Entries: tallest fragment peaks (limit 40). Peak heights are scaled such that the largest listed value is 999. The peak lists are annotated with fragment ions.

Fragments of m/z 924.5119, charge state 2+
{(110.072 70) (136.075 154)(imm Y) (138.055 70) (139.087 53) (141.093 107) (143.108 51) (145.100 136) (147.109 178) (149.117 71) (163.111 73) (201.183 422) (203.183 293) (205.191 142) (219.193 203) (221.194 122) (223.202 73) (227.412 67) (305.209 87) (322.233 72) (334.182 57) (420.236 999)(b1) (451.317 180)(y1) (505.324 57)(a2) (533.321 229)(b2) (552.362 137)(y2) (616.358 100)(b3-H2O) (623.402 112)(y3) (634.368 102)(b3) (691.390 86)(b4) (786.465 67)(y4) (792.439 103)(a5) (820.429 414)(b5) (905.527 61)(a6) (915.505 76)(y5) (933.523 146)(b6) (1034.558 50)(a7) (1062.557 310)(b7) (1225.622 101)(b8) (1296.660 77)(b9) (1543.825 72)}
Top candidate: [iTRAQ8plex]-DLTGELEYATK[iTRAQ8plex] [firm, 99%]
Modifications: an iTRAQ 8-plex tag on the N-terminus and an iTRAQ 8-plex tag on K11; Theoretical neutral mass: 1847.0138 Da; Intensity explained: 60%; Cleavages seen: 10 of 10; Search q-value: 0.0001; Precursor neutral mass: 1847.009 Da; Order not shown by the fragments: none

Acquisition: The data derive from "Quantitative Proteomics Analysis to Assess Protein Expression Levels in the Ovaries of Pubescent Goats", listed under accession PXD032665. The sample was obtained from Capra hircus. Digestion enzyme: trypsin. The instrument used was Q Exactive HF.